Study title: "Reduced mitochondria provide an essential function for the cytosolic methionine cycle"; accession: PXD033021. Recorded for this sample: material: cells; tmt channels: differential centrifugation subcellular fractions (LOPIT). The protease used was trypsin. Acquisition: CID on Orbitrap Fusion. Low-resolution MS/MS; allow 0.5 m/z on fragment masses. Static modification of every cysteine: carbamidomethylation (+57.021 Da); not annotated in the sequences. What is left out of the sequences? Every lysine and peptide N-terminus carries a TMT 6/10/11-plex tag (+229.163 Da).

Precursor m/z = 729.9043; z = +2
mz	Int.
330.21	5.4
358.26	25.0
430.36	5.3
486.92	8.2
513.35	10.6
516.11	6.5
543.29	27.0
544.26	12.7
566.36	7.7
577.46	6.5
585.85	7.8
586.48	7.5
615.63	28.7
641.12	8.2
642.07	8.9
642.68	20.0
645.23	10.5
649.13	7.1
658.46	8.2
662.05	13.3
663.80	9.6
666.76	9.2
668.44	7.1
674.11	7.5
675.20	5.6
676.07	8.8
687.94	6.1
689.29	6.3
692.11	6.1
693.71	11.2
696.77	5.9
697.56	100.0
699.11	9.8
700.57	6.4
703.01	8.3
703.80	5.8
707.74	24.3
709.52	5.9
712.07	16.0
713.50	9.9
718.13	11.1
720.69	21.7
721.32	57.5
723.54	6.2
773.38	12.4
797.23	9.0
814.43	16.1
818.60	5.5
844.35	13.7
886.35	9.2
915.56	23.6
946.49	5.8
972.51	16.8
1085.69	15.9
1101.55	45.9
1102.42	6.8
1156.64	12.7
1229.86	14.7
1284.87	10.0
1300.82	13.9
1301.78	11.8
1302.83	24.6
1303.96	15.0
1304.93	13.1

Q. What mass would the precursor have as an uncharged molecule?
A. Result 1457.794 Da; calc: (m/z − 1.00728) × 2.

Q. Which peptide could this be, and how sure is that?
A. QWTQAQLAQR
Match confidence: firm, 99%

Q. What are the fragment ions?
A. 330.21 -> a1, 358.26 -> b1, 544.26 -> b2, 645.23 -> b3, 668.44 -> y6-H2O, 721.32 -> parent-H2O++, 773.38 -> b4, 814.43 -> y7, 844.35 -> b5, 915.56 -> y8, 972.51 -> b6, 1085.69 -> b7, 1101.55 -> y9, 1102.42 -> y9 isotope, 1156.64 -> b8

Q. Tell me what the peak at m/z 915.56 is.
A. The ion y8 accounts for m/z 915.56: the last 8 residues (TQAQLAQR), charge 1+.

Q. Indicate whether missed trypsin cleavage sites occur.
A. No.